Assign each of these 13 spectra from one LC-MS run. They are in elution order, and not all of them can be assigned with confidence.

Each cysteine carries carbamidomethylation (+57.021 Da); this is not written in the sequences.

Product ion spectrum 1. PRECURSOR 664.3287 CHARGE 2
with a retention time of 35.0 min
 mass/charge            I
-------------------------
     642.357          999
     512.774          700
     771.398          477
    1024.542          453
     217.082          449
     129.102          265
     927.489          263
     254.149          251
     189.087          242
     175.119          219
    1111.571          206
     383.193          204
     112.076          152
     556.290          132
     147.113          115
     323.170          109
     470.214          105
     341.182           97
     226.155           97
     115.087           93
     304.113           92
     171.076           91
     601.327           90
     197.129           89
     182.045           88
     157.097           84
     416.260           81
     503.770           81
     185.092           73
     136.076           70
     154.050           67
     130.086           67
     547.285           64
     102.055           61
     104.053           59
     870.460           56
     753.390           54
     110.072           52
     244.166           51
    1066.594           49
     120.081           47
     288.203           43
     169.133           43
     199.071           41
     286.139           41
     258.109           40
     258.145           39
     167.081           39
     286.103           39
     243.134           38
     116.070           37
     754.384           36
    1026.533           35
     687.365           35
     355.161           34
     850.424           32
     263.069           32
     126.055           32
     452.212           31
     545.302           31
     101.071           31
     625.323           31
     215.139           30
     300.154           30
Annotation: y1+ 175.119 | y2+ 288.203 | y3+ 416.260 | y4+ 545.302 | y5+ 642.357 | y6+ 771.398 | y7+ 927.489 | y8+ 1024.542 | y8++ 512.774 | y9+ 1111.571 | y9++ 556.290 | b2+ 217.082 | b3+ 304.113 | y5-NH3+ 625.323 | y6-H2O+ 753.390 | y8-H2O++ 503.770 | y9-H2O++ 547.285 | b2-H2O+ 199.071 | b3-H2O+ 286.103 | a2+ 189.087 | internal SP-CO 157.097 | internal SP-H2O 167.081 | internal SP 185.092 | internal PK[Formyl]-CO 226.155 | internal PK[Formyl] 254.149 | internal EQ 258.109 | internal K[Formyl]E-CO 258.145 | internal K[Formyl]E 286.139 | internal SPK[Formyl]-H2O 323.170 | internal SPK[Formyl] 341.182 | internal PEQ 355.161 | internal PK[Formyl]E 383.193 | immonium Q 101.071 | immonium E 102.055
First choice: SESPK[Formyl]EPEQLR (prob. 90%)
Mods: formylation on K5 | Bond coverage: 9 of 10

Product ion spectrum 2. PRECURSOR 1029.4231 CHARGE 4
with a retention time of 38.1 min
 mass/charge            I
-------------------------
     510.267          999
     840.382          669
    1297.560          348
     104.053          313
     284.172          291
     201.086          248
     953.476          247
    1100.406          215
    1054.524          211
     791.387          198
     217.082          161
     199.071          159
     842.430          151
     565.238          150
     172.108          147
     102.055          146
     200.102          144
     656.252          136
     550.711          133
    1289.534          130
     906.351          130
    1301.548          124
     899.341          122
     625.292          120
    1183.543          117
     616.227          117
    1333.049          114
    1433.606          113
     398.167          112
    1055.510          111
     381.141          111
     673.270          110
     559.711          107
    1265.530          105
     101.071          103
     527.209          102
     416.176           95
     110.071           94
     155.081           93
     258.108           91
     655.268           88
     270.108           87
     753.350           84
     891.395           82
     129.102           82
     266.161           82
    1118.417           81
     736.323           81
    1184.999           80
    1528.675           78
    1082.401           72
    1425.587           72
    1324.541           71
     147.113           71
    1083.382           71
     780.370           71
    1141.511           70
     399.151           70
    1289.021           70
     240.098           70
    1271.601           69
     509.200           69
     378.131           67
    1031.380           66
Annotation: y1+ 147.113 | y2+ 284.172 | y4+ 510.267 | y5+ 625.292 | y6+ 753.350 | y7+ 840.382 | y8+ 953.476 | y9+ 1054.524 | y10+ 1183.543 | y22++ 1297.560 | y23++ 1333.049 | b2+ 200.102 | b4+ 416.176 | b6+ 673.270 | b9+ 1031.380 | b10+ 1118.417 | y1-H2O+ 129.102 | y2-H2O+ 266.161 | y6-NH3+ 736.323 | y22-NH3++ 1289.021 | y23-NH3++ 1324.541 | b3-NH3+ 270.108 | b4-H2O+ 398.167 | b4-NH3+ 399.151 | b5-NH3+ 527.209 | b6-H2O+ 655.268 | b6-NH3+ 656.252 | b8-NH3+ 899.341 | b10-H2O+ 1100.406 | a1+ 101.071 | a2+ 172.108 | internal SE-H2O 199.071 | internal AE 201.086 | internal SE 217.082 | internal EQ-H2O 240.098 | internal EQ 258.108 | internal ETM[Oxidation] 378.131 | internal PESNH 565.238 | immonium E 102.055 | immonium M 104.053 | immonium H 110.071
First choice: QASEQENEDSMAEAPESNHPEDQETM[Oxidation]ETISQDPEHK at M+1 (prob. 65%); alternatively QASEQENEDSMAEAPESN[Deamidated]HPEDQETM[Oxidation]ETISQDPEHK (prob. 10%); alternatively QASEQENEDSM[Oxidation]AEAPESNHPEDQETMETISQDPEHK at M+1 (prob. 10%); alternatively another sequence or form (prob. 15%)

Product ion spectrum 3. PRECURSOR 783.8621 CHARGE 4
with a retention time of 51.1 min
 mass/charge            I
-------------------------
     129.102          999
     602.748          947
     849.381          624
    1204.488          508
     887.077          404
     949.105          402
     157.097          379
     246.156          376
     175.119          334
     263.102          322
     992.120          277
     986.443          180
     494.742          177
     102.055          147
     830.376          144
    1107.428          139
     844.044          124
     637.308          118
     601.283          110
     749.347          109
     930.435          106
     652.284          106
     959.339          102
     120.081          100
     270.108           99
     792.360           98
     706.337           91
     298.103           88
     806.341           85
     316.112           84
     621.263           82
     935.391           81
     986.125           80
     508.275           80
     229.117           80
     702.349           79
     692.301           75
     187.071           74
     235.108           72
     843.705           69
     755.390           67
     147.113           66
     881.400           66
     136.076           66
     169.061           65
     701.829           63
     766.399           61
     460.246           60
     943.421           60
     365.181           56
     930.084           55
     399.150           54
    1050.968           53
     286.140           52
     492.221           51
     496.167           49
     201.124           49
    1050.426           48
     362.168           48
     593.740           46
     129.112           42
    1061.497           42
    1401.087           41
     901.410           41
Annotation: y1+ 175.119 | y4+ 460.246 | y8++ 494.742 | y11++ 637.308 | y12++ 701.829 | y15++ 901.410 | y15+++ 601.283 | y18+++ 706.337 | y19+++ 749.347 | y20+++ 792.360 | y21+++ 830.376 | y22+++ 849.381 | y23+++ 887.077 | y24+++ 930.084 | y25+++ 949.105 | y26+++ 992.120 | b2+ 157.097 | b3+ 286.140 | a2+ 129.102 | internal EG-H2O 169.061 | internal EG 187.071 | internal SL 201.124 | internal VE 229.117 | internal EGE-H2O 298.103 | internal EGE 316.112 | immonium E 102.055 | immonium R 129.112
First choice: GVEGELGNEESLDRNEEGLDRNEEGLDR at M+2 (prob. 95%)
Mods: none | Bond coverage: 15 of 27

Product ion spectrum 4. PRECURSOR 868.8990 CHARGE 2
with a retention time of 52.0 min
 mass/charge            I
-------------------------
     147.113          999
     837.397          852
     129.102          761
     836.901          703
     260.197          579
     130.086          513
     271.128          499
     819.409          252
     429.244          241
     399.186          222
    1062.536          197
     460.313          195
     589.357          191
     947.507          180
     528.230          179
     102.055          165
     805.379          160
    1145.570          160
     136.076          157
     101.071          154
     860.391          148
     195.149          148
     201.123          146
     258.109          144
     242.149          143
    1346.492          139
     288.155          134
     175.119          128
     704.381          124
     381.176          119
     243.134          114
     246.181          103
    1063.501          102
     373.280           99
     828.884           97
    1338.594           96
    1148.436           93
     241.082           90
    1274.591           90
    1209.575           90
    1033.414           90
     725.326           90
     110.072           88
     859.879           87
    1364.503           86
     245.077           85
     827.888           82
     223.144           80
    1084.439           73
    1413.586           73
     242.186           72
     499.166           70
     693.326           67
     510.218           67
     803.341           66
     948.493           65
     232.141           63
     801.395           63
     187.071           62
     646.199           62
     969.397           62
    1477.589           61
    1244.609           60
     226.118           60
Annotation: y1+ 147.113 | y2+ 260.197 | y3+ 373.280 | y4+ 460.313 | y5+ 589.357 | y6+ 704.381 | y7+ 819.409 | y8+ 947.507 | y9+ 1062.536 | y10+ 1209.575 | y11+ 1338.594 | b2+ 271.128 | b3+ 399.186 | b4+ 528.230 | b8+ 1033.414 | b9+ 1148.436 | b11+ 1364.503 | b12+ 1477.589 | y1-H2O+ 129.102 | y1-NH3+ 130.086 | y2-H2O+ 242.186 | y7-H2O+ 801.395 | y10-CH4SO+ 1145.570 | y12-NH3++ 725.326 | b3-H2O+ 381.176 | b4-H2O+ 510.218 | b9-CH4SO+ 1084.439 | b11-H2O+ 1346.492 | a2+ 243.134 | prec-CH4SO++ 836.901 | prec-H2O++ 859.879 | prec-NH3++ 860.391 | internal SL 201.123 | internal LQ 242.149 | internal DE 245.077 | internal QE 258.109 | immonium Q 101.071 | immonium E 102.055 | prec-CH4SO++ 13C 837.397
First choice: [Formyl]-ELQEM[Oxidation]DKDDESLIK (prob. 85%); alternatively another sequence or form (prob. 15%)
Mods: formylation on the N-terminus and oxidation on M5 | Bond coverage: 12 of 13

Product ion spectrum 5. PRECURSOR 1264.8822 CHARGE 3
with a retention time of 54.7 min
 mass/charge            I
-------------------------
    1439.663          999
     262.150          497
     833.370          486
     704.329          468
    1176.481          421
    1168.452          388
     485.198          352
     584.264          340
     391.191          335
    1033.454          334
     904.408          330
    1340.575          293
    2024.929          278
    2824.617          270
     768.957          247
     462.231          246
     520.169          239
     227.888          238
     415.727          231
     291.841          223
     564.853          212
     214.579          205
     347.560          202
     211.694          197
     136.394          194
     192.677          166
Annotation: y2+ 262.150 | y3+ 391.191 | y4+ 462.231 | y6+ 704.329 | y7+ 833.370 | y8+ 904.408 | y9+ 1033.454 | y21++ 1176.481 | b15+ 1439.663 | internal PSGNE 485.198 | internal ENM[Oxidation]E 520.169 | internal PSGNEV 584.264
First choice: AKQEPEVNGGSGDAVPSGNEVSENM[Oxidation]EEEAENQAESR at M+2 (prob. 60%); alternatively another sequence or form (prob. 40%)

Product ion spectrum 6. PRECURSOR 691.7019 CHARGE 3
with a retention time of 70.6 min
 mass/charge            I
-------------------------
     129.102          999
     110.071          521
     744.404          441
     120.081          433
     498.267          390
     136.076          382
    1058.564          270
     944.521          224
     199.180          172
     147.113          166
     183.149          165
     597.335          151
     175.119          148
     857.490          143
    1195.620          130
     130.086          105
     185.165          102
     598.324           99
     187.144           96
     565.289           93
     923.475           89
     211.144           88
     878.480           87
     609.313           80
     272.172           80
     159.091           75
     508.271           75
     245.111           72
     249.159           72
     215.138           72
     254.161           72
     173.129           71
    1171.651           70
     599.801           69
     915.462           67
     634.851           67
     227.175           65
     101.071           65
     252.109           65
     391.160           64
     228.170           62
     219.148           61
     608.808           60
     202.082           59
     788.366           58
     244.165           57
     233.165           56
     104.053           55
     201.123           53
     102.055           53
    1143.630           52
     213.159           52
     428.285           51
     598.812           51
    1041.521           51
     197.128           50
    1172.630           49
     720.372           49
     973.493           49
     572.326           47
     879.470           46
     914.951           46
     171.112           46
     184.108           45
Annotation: y2+ 245.111 | y4+ 498.267 | y5+ 597.335 | y6+ 744.404 | y7+ 857.490 | y8+ 944.521 | y9+ 1058.564 | y10+ 1195.620 | y15++ 923.475 | b2+ 228.170 | b7+ 878.480 | b8++ 508.271 | b9++ 565.289 | b10++ 608.808 | y15-NH3++ 914.951 | b2-NH3+ 211.144 | b10-H2O++ 599.801 | internal SI-CO 173.129 | internal VP 197.128 | internal SI 201.123 | internal NS 202.082 | internal HN 252.109 | internal PR 254.161 | internal FEN 391.160 | immonium E 102.055 | immonium H 110.071 | immonium F 120.081 | b10++ 13C 609.313
First choice: KVFENFLHNSIFVPRPE (prob. 99%)
Mods: none | Bond coverage: 9 of 16

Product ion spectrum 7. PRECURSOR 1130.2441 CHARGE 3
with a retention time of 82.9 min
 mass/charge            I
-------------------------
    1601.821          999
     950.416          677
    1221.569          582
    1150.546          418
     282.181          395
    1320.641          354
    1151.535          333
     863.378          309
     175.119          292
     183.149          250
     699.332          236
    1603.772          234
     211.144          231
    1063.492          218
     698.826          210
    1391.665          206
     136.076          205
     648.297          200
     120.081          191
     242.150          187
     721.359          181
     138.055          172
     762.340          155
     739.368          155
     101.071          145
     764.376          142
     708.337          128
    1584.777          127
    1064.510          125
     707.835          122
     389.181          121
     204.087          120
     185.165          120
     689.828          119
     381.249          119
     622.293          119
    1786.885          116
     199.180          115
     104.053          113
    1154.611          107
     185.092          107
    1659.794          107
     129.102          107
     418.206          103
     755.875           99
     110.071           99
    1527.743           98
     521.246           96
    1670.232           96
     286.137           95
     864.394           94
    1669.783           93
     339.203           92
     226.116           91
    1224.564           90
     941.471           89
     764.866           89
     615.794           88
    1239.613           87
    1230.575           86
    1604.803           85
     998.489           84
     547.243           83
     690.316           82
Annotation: y1+ 175.119 | y3+ 418.206 | y4+ 547.243 | y5+ 648.297 | y6+ 762.340 | y7+ 863.378 | y8+ 950.416 | y9+ 1063.492 | y10+ 1150.546 | y11+ 1221.569 | y12+ 1320.641 | y13+ 1391.665 | y15+ 1601.821 | b8+ 739.368 | b10+ 941.471 | b11+ 998.489 | b13+ 1230.575 | b13++ 615.794 | b18+ 1786.885 | y15-NH3+ 1584.777 | b6-H2O+ 521.246 | b7-H2O+ 622.293 | b8-H2O+ 721.359 | b15-H2O++ 707.835 | b16-H2O+ 1527.743 | b16-H2O++ 764.376 | b24-NH3++ 1154.611 | internal PI-CO 183.149 | internal PI 211.144 | internal QP 226.116 | internal LQ 242.150 | internal PIA 282.181 | internal LQP 339.203 | internal PIAV 381.249 | immonium Q 101.071 | immonium M 104.053 | immonium H 110.071 | b15-H2O++ 13C 708.337
First choice: GSGHSLTVTTGMTTTLLQPIAVASLSTNTEQDR at M+1 (prob. 99%)
Mods: none | Bond coverage: 17 of 32

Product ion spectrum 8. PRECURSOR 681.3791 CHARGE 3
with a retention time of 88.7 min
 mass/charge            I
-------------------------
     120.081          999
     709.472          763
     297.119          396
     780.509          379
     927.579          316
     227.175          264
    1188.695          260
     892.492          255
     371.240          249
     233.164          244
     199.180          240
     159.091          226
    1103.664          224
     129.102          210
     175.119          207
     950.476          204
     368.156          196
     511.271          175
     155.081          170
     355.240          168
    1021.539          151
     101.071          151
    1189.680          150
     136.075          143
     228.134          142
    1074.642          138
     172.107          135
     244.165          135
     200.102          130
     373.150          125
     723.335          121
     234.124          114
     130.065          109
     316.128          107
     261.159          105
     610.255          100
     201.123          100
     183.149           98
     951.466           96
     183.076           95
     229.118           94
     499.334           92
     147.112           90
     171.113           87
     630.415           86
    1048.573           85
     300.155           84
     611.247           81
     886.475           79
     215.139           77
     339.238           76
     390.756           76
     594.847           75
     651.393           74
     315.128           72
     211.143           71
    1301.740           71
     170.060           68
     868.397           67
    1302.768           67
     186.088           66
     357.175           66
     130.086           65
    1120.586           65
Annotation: y1+ 175.119 | y3+ 371.240 | y4+ 499.334 | y6+ 709.472 | y6++ 355.240 | y7+ 780.509 | y7++ 390.756 | y8+ 927.579 | y9+ 1074.642 | y10+ 1188.695 | y10++ 594.847 | y11++ 651.393 | b2+ 200.102 | b2-NH3+ 183.076 | b3-NH3+ 297.119 | b4-NH3+ 368.156 | b6-H2O+ 610.255 | b6-NH3+ 611.247 | b7-H2O+ 723.335 | b9-H2O+ 950.476 | a1+ 101.071 | a2+ 172.107 | internal PL-CO 183.149 | internal AN 186.088 | internal II-CO 199.180 | internal DI-CO 201.123 | internal PL 211.143 | internal II 227.175 | internal IN 228.134 | internal DI 229.118 | internal AQD 315.128 | internal PLK 339.238 | internal QDI 357.175 | immonium F 120.081
First choice: QANAQDIINFFAPLKPVR (prob. 99%)
Mods: none | Bond coverage: 10 of 17

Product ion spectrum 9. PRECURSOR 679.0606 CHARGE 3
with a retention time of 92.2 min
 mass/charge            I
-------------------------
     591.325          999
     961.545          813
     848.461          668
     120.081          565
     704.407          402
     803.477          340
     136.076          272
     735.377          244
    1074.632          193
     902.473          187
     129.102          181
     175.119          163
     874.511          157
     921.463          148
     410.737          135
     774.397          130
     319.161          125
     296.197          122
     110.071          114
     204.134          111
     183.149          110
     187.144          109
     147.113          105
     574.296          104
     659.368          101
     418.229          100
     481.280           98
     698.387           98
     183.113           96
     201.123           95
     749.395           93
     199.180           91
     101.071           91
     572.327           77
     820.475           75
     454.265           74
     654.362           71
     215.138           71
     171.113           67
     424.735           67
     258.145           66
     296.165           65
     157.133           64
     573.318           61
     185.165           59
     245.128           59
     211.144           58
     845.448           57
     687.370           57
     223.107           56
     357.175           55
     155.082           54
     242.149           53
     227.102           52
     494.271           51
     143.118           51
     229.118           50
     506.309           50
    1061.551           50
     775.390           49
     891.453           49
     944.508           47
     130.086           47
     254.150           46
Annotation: y1+ 175.119 | y4+ 494.271 | y5+ 591.325 | y5++ 296.165 | y6+ 704.407 | y7+ 803.477 | y8+ 874.511 | b5+ 506.309 | b7+ 735.377 | b8+ 848.461 | b8++ 424.735 | b9+ 961.545 | b9++ 481.280 | b10+ 1074.632 | y5-H2O+ 573.318 | y5-NH3+ 574.296 | b11-H2O++ 572.327 | a2+ 185.165 | internal LG-CO 143.118 | internal LG 171.113 | internal IS-H2O 183.113 | internal LP-CO 183.149 | internal IS 201.123 | internal LP 211.144 | internal N[Deamidated]I 229.118 | internal SAV 258.145 | immonium H 110.071 | immonium F 120.081
First choice: VLGHVNN[Deamidated]ILISAVLPTAFR (prob. 55%); alternatively VLGHVN[Deamidated]NILISAVLPTAFR (prob. 40%)

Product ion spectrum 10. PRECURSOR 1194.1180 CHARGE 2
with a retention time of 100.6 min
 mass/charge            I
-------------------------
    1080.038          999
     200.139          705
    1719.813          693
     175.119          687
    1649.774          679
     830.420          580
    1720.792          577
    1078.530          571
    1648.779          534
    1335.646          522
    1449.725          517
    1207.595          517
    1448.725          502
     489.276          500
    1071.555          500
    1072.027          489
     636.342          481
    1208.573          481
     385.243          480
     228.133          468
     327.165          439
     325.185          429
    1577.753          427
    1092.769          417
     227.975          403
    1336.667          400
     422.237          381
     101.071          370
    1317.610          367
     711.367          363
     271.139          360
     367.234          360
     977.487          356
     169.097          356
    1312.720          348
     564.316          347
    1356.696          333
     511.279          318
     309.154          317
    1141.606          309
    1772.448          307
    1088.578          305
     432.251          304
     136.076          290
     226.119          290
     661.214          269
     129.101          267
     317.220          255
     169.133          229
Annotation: y1+ 175.119 | y4+ 432.251 | y5+ 489.276 | y6+ 636.342 | y8+ 830.420 | y9+ 977.487 | y10+ 1078.530 | y11+ 1207.595 | y12+ 1335.646 | y13+ 1448.725 | y14+ 1577.753 | y15+ 1648.779 | y16+ 1719.813 | y21++ 1080.038 | b2+ 228.133 | b3+ 325.185 | y12-H2O+ 1317.610 | y21-NH3++ 1071.555 | a2+ 200.139 | internal PA 169.097 | internal PAG 226.119 | internal PAGT 327.165 | immonium Q 101.071 | y13+ 13C 1449.725 | y15+ 13C 1649.774
First choice: NLPAGTLAAQ[Deamidated]LQETFGHFGSLGR at M+1 (prob. 90%)
Mods: deamidation on Q10 | Bond coverage: 15 of 22

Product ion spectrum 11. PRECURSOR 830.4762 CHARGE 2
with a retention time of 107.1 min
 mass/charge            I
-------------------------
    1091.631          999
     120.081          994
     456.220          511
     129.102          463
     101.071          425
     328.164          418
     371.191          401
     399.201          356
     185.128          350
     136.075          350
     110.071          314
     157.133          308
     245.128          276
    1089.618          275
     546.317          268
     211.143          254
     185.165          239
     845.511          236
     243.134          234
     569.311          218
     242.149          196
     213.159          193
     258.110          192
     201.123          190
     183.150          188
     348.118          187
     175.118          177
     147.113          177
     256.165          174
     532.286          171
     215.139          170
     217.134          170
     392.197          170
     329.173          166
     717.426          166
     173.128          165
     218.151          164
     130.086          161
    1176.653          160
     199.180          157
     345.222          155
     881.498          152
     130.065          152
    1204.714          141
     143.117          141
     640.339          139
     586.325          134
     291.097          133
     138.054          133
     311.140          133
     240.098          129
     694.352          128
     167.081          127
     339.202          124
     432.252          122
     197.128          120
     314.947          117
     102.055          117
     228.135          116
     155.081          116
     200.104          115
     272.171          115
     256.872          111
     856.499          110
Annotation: y1+ 175.118 | y4+ 432.252 | y8+ 881.498 | y10++ 546.317 | y11+ 1204.714 | b2+ 328.164 | b3+ 399.201 | b4+ 456.220 | b5+ 569.311 | b10+ 1091.631 | y2-NH3+ 245.128 | internal LAG 242.149 | internal PLQ 339.202 | immonium Q 101.071 | immonium H 110.071
First choice: [Formyl]-WLAGLPLQLAHLGSR (prob. 90%)
Mods: formylation on the N-terminus | Bond coverage: 8 of 14

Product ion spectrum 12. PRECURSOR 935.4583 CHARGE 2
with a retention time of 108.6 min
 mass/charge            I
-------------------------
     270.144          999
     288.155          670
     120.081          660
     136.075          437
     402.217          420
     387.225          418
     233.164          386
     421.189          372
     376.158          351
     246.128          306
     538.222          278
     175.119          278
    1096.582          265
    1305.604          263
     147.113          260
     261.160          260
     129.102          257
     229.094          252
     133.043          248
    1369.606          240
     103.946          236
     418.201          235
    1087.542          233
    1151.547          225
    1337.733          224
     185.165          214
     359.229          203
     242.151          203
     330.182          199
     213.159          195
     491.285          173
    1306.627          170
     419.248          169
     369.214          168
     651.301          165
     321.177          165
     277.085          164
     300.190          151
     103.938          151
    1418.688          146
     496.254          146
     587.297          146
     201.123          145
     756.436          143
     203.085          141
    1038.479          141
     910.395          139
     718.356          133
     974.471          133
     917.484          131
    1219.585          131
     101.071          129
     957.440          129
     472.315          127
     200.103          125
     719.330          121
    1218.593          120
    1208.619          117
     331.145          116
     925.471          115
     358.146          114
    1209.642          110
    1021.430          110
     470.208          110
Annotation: y1+ 147.113 | y4+ 538.222 | y5+ 651.301 | y7+ 910.395 | y9+ 1151.547 | y11+ 1369.606 | b3+ 288.155 | b4+ 387.225 | y1-H2O+ 129.102 | y8-NH3+ 1021.430 | y9-CH4SO+ 1087.542 | y10-CH4SO+ 1218.593 | b3-H2O+ 270.144 | b4-H2O+ 369.214 | a4+ 359.229 | internal SLV 300.190 | immonium Q 101.071
First choice: SSLVLSMLQQMLM[Oxidation]EDK at M+1 (prob. 98%)
Mods: oxidation on M13 | Bond coverage: 8 of 15

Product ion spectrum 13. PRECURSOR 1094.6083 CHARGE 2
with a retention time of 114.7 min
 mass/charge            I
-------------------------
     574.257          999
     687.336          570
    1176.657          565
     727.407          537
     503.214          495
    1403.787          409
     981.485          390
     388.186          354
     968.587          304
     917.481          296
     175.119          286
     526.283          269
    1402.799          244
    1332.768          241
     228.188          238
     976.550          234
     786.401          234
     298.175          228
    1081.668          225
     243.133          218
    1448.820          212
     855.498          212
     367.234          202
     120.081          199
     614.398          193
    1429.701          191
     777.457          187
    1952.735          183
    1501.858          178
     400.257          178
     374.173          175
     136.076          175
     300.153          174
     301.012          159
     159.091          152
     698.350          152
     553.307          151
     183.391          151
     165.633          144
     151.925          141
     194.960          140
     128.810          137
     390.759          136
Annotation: y1+ 175.119 | y6+ 727.407 | y7+ 855.498 | y8+ 968.587 | y9+ 1081.668 | y12+ 1402.799 | y13+ 1501.858 | b2+ 243.133 | b3+ 374.173 | b4+ 503.214 | b5+ 574.257 | b6+ 687.336 | b7+ 786.401 | immonium Y 136.076
First choice: [Formyl]-TLMEALVASYLIKPEVQVR (prob. 90%)
Mods: formylation on the N-terminus | Bond coverage: 11 of 18

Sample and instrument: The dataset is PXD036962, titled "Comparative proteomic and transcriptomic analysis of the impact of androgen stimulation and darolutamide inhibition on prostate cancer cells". This sample is of Homo sapiens origin. Digestion protease: trypsin. Spectra were recorded on Q Exactive Plus using HCD fragmentation.